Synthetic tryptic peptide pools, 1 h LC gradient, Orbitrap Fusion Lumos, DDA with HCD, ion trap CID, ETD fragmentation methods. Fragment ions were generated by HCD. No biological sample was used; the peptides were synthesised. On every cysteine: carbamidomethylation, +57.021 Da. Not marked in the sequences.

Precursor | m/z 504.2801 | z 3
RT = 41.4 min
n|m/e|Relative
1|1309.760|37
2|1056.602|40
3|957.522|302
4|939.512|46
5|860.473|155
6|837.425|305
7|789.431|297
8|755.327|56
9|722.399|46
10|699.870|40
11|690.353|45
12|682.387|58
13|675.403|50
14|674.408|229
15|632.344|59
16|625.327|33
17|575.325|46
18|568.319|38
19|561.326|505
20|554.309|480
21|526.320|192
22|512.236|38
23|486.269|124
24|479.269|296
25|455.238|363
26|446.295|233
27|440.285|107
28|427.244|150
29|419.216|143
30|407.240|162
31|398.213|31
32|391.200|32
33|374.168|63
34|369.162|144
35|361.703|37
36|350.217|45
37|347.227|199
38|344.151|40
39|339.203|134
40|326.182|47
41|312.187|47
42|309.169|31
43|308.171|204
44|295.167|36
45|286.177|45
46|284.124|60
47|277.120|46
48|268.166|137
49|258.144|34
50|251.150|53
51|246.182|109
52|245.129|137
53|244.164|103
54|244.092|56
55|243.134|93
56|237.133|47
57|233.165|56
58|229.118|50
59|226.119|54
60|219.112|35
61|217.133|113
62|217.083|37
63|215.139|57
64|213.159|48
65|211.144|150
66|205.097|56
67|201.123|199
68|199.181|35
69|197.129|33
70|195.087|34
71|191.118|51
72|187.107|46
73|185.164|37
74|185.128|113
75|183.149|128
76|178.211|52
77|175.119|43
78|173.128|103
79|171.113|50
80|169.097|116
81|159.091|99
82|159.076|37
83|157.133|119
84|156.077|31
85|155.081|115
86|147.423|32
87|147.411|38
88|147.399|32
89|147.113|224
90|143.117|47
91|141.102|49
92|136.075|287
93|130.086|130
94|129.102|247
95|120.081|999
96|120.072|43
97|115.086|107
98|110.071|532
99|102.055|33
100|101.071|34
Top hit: FGIHVPADLDVTVK 99%
Modifications: none
Elemental formula: C70H111N17O20
Monoisotopic mass: 1509.8191 Da
Precursor error: -0.4 ppm
Share of listed intensity explained: 68%
Backbone bonds with an ion: 12 of 13
Observed mass: 1509.818 Da
Termini: one end was not made by the enzyme
Order not shown by the fragments: I3-H4
Interpreted peaks:
  120.081 immonium F
  110.071 immonium H
  561.326 y(5)
  554.309 b(5)
  455.238 b(4)
  837.425 b(8)
  957.522 y(9)
  789.431 y(7)
  479.269 y(9)++
  129.102 y(1)-H2O
  446.295 y(4)
  674.408 y(6)
  147.113 y(1)
  308.171 int(GIH)
  201.123 int(VT)
  347.227 y(3)
  526.320 a(5)
  407.240 int(GIHV)
  860.473 y(8)
  427.244 a(4)
  419.216 b(8)++
  268.166 int(VPA)
  130.086 y(1)-NH3
  169.097 int(PA)
  246.182 y(2)
  173.128 int(VT-CO)
  284.124 int(PAD)
  682.387 y(13)++
  215.139 y(4)-NH3++
  205.097 b(2)
  251.150 int(IH)
  675.403 y(6) 13C
  171.113 int(GI)
  229.118 int(DL)
  141.102 int(PA-CO)
  237.133 int(HV)
  143.117 int(GI-CO)
  326.182 b(6)++
  722.399 b(7)
  939.512 y(9)-H2O
  350.217 int(IHV)
  1056.602 y(10)
  512.236 int(PADLD)
  361.703 b(7)++
  197.129 int(VP)
  309.169 int(GIH) 13C